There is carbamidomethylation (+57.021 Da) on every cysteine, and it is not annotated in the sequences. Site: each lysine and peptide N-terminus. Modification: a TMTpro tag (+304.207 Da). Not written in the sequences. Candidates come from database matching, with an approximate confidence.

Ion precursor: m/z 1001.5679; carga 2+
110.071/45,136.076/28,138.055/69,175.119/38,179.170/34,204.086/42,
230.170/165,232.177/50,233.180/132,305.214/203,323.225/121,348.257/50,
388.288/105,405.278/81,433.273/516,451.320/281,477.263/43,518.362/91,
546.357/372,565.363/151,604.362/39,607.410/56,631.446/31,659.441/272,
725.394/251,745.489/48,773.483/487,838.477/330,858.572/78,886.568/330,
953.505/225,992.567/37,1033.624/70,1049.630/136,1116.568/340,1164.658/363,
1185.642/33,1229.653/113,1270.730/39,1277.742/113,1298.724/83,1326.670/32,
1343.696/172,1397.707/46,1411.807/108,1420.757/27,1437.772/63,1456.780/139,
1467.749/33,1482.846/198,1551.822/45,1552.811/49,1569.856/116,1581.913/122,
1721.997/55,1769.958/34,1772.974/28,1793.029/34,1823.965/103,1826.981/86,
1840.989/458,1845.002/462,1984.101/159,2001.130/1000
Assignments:
* 433.273 = b1
* 773.483 = b4
* 546.357 = b2
* 1164.658 = b7
* 1116.568 = y6
* 838.477 = y4
* 886.568 = b5
* 451.320 = y1
* 659.441 = b3
* 725.394 = y3
* 953.505 = y5
* 305.214 = intact tag
* 1343.696 = y8
* 565.363 = y2
* 1456.780 = y9
* 1049.630 = b6
* 1569.856 = y10
* 1229.653 = y7
* 1277.742 = b8
* 518.362 = a2
* 405.278 = a1
* 858.572 = a5
* 1437.772 = b9
* 745.489 = a4
* 1551.822 = b10
* 992.567 = p-H2O^2+
* 1326.670 = y8-NH3
* 631.446 = a3
* 136.076 = Imm-Y
* 1420.757 = b9-NH3
Peptide candidates:
1. QILNIYDLCNK | 99%
Calculated monoisotopic mass: 2001.1214 Da
Backbone bonds with an ion: 10 of 10
Precursor neutral mass: 2001.121 Da

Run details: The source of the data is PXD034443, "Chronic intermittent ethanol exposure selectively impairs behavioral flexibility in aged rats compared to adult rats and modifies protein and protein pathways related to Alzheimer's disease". Sample species: Rattus norvegicus. The sample: material: hippocampus; time: aged (70 weeks old at start); tmt mix: ethanol gavage and water gavage rats; fraction: 14. The sample was digested using trypsin. Data were collected on Q Exactive HF.